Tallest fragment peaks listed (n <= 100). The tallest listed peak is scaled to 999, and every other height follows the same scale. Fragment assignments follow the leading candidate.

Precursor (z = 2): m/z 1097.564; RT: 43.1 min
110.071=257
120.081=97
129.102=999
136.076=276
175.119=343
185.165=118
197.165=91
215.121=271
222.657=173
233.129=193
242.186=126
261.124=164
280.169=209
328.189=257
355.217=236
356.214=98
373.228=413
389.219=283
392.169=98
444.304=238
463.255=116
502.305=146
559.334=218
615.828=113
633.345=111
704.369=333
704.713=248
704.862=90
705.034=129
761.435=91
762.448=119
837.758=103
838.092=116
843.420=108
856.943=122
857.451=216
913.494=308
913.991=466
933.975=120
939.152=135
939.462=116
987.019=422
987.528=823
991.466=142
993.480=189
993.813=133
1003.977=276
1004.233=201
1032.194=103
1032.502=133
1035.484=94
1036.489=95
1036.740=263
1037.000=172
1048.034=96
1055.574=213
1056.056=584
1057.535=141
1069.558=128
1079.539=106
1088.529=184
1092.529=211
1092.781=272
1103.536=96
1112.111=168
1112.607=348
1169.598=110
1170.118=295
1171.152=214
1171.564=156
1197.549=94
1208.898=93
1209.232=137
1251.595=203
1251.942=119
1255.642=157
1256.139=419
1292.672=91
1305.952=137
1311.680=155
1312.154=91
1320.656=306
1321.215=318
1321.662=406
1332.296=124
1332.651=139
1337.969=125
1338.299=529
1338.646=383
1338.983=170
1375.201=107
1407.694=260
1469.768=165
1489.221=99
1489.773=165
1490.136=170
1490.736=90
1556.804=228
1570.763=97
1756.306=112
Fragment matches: immonium F (120.081), y1-18 (129.102), immonium Y (136.076), a2 (185.165), y2-18 (242.186), b3 (328.189), y14-18^2+ (843.420), y15^2+ (933.975), y16^2+ (991.466), y17^2+ (1048.034), y8 (1069.558), y10 (1311.680), y12 (1469.768), y13 (1556.804)
Top candidate: VLDYFSGTELQNYFEKLK - 0.90
Elemental formula: C103H152N22O31 | Monoisotopic mass: 2193.0994 Da | Share of listed intensity explained: 15% | Bond coverage: 7 of 17 | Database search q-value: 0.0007 | Organism: Methanococcus maripaludis | Residues the ladder does not order: Y4-F5, G7-T8, E9-L10, Q11-K18

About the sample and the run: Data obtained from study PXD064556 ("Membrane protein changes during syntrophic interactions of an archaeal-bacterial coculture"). The study covers Nitratidesulfovibrio vulgaris str. Hildenborough and Methanococcus maripaludis S2. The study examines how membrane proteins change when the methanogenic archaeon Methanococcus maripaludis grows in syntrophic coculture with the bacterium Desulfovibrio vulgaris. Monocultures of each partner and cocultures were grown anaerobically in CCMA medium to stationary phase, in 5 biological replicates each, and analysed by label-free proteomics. Sample conditions: treatment: monoculture; material: whole cells; medium: CCMA medium, anaerobic, 37 °C; time: stationary phase. Digestion was done with trypsin. Spectra from Orbitrap Exploris 480, fragmentation method HCD.